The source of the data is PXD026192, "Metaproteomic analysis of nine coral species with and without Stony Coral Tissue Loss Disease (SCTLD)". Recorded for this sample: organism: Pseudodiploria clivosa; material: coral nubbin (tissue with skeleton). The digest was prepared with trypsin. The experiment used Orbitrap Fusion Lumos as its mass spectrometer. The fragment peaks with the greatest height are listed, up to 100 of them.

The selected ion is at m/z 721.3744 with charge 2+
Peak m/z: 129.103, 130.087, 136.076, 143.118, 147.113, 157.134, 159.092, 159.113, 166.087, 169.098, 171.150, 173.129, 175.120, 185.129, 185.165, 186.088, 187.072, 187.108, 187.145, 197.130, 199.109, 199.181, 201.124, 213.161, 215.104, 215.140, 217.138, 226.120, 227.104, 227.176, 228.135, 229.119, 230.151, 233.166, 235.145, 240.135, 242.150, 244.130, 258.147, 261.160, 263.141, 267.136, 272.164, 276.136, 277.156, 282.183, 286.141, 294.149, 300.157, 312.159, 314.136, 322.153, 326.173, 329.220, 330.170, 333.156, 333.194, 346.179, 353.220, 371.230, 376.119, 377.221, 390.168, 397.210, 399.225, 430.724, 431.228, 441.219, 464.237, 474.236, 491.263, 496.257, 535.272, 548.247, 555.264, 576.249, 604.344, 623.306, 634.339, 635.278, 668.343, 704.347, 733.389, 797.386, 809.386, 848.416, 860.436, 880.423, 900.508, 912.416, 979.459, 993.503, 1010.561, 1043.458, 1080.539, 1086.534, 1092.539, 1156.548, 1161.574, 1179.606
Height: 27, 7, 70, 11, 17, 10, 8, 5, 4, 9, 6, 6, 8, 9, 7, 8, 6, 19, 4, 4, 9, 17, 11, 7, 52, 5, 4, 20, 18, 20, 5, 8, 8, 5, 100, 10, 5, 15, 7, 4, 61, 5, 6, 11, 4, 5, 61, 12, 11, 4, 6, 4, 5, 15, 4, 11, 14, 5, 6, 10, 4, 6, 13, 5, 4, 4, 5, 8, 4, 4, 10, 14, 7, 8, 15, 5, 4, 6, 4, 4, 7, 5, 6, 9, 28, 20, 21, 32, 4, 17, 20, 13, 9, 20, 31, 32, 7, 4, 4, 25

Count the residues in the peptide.
12 residues long.

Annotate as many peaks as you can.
{"129.10": "y1-H2O", "130.09": "y1-NH3", "136.08": "imm. Y", "147.11": "y1", "159.09": "imm. W", "235.15": "a2", "263.14": "b2", "272.16": "int SLA", "314.14": "int SPE", "333.19": "y2", "371.23": "int VSLA", "390.17": "int PEY", "431.23": "b4-H2O", "496.26": "y3", "576.25": "int PEYW", "704.35": "y5-H2O", "809.39": "y6", "880.42": "y7", "993.50": "y8", "1080.54": "y9", "1179.61": "y10"}

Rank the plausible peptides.
YVVSLASPEYWK (0.99)

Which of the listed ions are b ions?
b2.

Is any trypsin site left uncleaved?
No, none.